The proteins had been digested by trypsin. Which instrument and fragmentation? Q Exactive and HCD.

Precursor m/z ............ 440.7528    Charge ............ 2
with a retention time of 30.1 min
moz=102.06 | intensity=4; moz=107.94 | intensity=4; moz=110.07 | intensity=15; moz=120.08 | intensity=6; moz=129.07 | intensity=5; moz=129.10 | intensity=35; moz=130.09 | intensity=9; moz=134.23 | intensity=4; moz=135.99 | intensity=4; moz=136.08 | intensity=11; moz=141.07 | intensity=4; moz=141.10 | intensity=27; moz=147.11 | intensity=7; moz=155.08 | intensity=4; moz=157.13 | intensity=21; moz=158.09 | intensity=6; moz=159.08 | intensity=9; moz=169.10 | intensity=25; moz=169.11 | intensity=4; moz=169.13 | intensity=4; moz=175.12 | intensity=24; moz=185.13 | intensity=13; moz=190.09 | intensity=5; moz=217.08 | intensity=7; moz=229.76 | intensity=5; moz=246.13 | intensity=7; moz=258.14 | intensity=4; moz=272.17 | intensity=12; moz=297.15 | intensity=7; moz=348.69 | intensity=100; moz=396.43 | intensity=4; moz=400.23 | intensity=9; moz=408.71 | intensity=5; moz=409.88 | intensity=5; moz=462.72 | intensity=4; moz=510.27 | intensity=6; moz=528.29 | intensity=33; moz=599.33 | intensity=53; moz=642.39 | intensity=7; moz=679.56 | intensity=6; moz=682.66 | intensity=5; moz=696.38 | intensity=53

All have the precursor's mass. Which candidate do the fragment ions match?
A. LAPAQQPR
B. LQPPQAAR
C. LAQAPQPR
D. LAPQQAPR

The answer is A.

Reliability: high, 99%
What each peak is: 141.10: AP-CO internal | 157.13: a2 | 158.09: y1-NH3 | 169.10: AP internal | 175.12: y1 | 185.13: b2 | 272.17: y2 | 297.15: PAQ internal | 348.69: y6(2+) | 400.23: y3 | 510.27: y4-H2O | 528.29: y4 | 599.33: y5 | 696.38: y6